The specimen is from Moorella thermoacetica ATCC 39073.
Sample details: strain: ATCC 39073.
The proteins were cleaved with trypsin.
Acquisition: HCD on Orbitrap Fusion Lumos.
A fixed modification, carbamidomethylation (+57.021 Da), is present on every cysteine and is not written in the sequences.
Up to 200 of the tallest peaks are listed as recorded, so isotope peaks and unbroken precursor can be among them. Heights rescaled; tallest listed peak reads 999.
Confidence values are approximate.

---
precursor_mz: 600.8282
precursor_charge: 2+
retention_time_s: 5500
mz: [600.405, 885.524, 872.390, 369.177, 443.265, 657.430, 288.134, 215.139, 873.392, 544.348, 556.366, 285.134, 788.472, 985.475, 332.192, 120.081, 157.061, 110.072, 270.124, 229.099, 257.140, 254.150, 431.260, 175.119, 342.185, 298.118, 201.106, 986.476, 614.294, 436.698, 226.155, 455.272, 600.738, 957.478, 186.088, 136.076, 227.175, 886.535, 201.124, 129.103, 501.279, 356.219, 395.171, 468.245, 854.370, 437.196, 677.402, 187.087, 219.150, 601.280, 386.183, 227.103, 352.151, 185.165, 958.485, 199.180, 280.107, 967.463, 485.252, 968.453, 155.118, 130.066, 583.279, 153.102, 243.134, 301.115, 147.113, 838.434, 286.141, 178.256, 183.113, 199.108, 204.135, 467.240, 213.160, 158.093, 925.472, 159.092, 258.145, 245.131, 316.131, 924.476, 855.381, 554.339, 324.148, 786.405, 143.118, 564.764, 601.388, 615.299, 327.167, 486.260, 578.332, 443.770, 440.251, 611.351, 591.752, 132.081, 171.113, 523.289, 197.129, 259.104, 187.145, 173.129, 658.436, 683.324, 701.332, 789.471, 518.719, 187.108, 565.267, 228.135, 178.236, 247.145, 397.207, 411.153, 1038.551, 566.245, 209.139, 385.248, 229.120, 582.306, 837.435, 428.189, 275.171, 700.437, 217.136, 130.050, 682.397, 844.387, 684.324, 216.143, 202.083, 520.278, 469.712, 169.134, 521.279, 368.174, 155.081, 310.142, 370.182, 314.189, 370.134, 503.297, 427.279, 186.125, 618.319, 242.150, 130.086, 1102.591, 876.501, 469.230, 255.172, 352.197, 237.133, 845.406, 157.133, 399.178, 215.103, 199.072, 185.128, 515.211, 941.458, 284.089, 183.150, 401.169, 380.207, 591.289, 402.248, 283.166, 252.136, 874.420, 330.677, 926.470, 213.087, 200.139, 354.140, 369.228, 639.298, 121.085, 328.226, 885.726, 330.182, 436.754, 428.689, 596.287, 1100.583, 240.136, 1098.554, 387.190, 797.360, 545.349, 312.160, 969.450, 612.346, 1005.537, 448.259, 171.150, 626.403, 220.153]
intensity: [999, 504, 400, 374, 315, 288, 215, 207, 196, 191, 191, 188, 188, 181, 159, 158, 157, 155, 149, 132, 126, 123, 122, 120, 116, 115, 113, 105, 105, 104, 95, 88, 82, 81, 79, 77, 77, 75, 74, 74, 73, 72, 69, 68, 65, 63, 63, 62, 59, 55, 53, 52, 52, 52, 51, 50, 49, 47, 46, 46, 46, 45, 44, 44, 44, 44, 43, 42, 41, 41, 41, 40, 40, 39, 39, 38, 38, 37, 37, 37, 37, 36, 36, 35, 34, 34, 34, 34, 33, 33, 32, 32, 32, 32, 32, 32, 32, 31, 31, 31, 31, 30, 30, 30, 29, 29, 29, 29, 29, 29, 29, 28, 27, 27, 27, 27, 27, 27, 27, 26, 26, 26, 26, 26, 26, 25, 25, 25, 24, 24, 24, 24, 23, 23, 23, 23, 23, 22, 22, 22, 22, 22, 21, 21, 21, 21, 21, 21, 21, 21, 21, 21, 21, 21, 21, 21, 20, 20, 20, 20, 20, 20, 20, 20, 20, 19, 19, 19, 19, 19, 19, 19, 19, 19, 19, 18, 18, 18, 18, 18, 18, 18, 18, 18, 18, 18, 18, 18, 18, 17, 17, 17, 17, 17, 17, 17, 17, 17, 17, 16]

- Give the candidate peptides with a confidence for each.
  EWPMILVGAGK
ID confidence: 0.99

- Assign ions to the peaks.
  147.113  y(1)
204.135  y(2)
275.171  y(3)
332.192  y(4)
431.260  y(5)
544.348  y(6)
657.430  y(7)
788.472  y(8)
885.524  y(9)
443.265  y(9)(2+)
316.131  b(2)
129.103  y(1)-18
130.086  y(1)-17
186.125  y(2)-18
187.108  y(2)-17
298.118  b(2)-18
395.171  b(3)-18
639.298  b(5)-18
288.134  a(2)
186.088  internal GAG
228.135  internal VGA
342.185  internal PMI
455.272  internal PMIL
554.339  internal PMILV
159.092  immonium W
443.770  y(9)(2+) M+1
545.349  y(6) M+1
658.436  y(7) M+1
789.471  y(8) M+1

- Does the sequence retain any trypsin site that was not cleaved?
  There are none.